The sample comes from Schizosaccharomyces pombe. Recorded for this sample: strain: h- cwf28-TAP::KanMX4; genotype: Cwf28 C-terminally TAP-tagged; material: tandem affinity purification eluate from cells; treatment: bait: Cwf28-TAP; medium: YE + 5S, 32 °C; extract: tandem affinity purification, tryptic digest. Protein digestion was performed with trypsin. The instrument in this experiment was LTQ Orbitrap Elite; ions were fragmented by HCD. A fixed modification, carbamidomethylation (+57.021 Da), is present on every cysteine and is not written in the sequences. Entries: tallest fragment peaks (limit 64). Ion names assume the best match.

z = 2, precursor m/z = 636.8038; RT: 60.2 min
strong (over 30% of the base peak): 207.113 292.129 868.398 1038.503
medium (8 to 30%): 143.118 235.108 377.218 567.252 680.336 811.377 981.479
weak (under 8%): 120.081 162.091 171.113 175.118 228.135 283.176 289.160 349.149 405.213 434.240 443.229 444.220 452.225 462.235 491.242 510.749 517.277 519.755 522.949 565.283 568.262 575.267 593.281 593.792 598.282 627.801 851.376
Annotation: 120.081 [imm F]; 143.118 [int GI-CO]; 171.113 [int GI]; 175.118 [y1]; 207.113 [a2]; 228.135 [int GIG]; 235.108 [b2]; 289.160 [y2]; 292.129 [b3]; 377.218 [a4]; 405.213 [b4]; 434.240 [a5]; 444.220 [b5-H2O]; 452.225 [y3]; 462.235 [b5]; 491.242 [y8²⁺]; 510.749 [y9-H2O²⁺]; 519.755 [y9²⁺]; 567.252 [y4]; 575.267 [b6-H2O]; 627.801 [parent-H2O²⁺]; 680.336 [y5]; 811.377 [y6]; 851.376 [y7-NH3]; 868.398 [y7]; 981.479 [y8]; 1038.503 [y9]
Interpretation: SFGIGMLDYNR
Conf.: secure
Calculated mass: 1271.5969 Da; Mass error: -3.0 ppm; Explained intensity: 95%; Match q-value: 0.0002; Protein match: Pre-mRNA-splicing factor cwf22 (cwf22, Q9P6R9); Taxon: Schizosaccharomyces pombe; Neutral mass: 1271.593 Da; Stretches of unproven order: S1-F2